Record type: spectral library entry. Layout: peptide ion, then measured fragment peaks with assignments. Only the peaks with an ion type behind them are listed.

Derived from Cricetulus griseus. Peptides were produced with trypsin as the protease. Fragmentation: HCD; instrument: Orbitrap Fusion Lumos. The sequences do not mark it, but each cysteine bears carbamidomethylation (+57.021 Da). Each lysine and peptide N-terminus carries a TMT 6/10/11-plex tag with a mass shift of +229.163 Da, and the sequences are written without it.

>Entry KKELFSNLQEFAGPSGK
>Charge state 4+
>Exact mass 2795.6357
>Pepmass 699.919
peak, Ion m/z, int, Ion
1, 120.081, 331, imm F
2, 155.082, 56, internal GP
3, 230.171, 368, intact tag
4, 309.195, 265, y4^2+
5, 376.277, 164, y1
6, 433.298, 431, y2
7, 512.325, 263, b7^3+
8, 512.659, 366, b7^3+ isotope
9, 520.331, 638, y3
10, 537.370, 86, b3^2+
11, 550.020, 164, b8^3+
12, 550.354, 252, b8^3+ isotope
13, 592.706, 169, b9^3+
14, 593.040, 313, b9^3+ isotope
15, 593.912, 70, b4^2+
16, 617.383, 526, y4
17, 635.720, 79, b10^3+
18, 667.446, 89, b5^2+
19, 667.947, 106, b5^2+ isotope
20, 674.405, 672, y5
21, 710.962, 105, b6^2+
22, 711.463, 126, b6^2+ isotope
23, 745.442, 277, y6
24, 767.983, 718, b7^2+
25, 768.484, 1000, b7^2+ isotope
26, 824.527, 291, b8^2+
27, 825.028, 472, b8^2+ isotope
28, 888.556, 250, b9^2+
29, 889.056, 517, b9^2+ isotope
30, 892.511, 71, y7
31, 953.077, 239, b10^2+
32, 953.578, 525, b10^2+ isotope
Chance of being right: 0.99

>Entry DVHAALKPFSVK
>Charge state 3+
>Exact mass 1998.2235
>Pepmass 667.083
peak, Ion m/z, int, Ion
1, 230.170, 1000, intact tag
2, 345.198, 387, b1
3, 376.277, 326, y1
4, 416.271, 137, a2
5, 444.266, 230, b2
6, 475.345, 90, y2
7, 553.331, 74, a3
8, 562.377, 162, y3
9, 581.326, 280, b3
10, 582.382, 95, y6^2+
11, 597.375, 329, b7^2+
12, 613.425, 63, internal AALK
13, 638.925, 56, y7^2+
14, 652.363, 234, b4
15, 674.443, 106, y8^2+
16, 709.446, 75, y4
17, 709.961, 129, y9^2+
18, 723.400, 261, b5
19, 778.491, 93, y10^2+
20, 806.499, 827, y5
21, 828.025, 88, y11^2+
22, 836.484, 174, b6
23, 1163.756, 65, y6
24, 1193.751, 68, b7
Chance of being right: 0.99

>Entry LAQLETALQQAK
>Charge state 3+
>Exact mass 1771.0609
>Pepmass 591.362
peak, Ion m/z, int, Ion
1, 145.097, 22, internal TA-CO
2, 155.082, 32, internal TA-H2O
3, 173.092, 27, internal TA
4, 225.124, 23, internal LE-H2O
5, 230.170, 310, intact tag
6, 242.150, 78, internal QL
7, 243.134, 38, internal LE
8, 257.125, 36, internal QQ
9, 315.260, 44, a1
10, 343.255, 127, b1
11, 376.276, 615, y1
12, 414.292, 231, b2
13, 447.313, 776, y2
14, 514.356, 64, a3
15, 542.351, 1000, b3
16, 557.362, 52, y3-H2O
17, 558.346, 200, y3-NH3
18, 575.372, 552, y3
19, 627.440, 76, a4
20, 638.408, 59, b4-NH3
21, 655.435, 597, b4
22, 685.420, 54, y4-H2O
23, 686.404, 288, y4-NH3
24, 703.430, 326, y4
25, 756.482, 67, a5
26, 784.477, 505, b5
27, 816.515, 94, y5
28, 857.530, 54, a6
29, 867.515, 326, b6-H2O
30, 885.525, 367, b6
31, 887.546, 30, y6
32, 928.567, 62, a7
33, 938.552, 157, b7-H2O
34, 956.562, 389, b7
35, 1069.645, 81, b8
Chance of being right: 0.99

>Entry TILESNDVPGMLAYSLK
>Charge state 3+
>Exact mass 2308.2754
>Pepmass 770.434
peak, Ion m/z, int, Ion
1, 136.076, 160, imm Y
2, 155.081, 295, internal PG
3, 169.134, 47, internal VP-CO
4, 197.128, 38, internal VP
5, 201.123, 59, internal SL
6, 202.082, 46, internal SN
7, 230.170, 735, intact tag
8, 286.122, 328, internal PGM
9, 317.109, 55, internal SND
10, 331.218, 118, b1
11, 376.276, 618, y1
12, 399.206, 78, internal PGML
13, 416.307, 46, a2
14, 444.302, 226, b2
15, 470.243, 67, internal PGMLA
16, 489.360, 256, y2
17, 557.386, 232, b3
18, 576.392, 387, y3
19, 686.428, 361, b4
20, 739.455, 457, y4
21, 773.461, 92, b5
22, 810.492, 320, y5
23, 887.502, 73, b6
24, 923.577, 93, y6
25, 984.519, 63, b7-H2O
26, 985.507, 36, b7-NH3
27, 1002.530, 1000, b7
28, 1073.602, 52, a8
29, 1083.593, 35, b8-H2O
30, 1101.599, 400, b8
31, 1111.636, 47, y8
32, 1208.689, 144, y9
33, 1255.675, 69, b10
34, 1386.721, 34, b11
Chance of being right: 0.99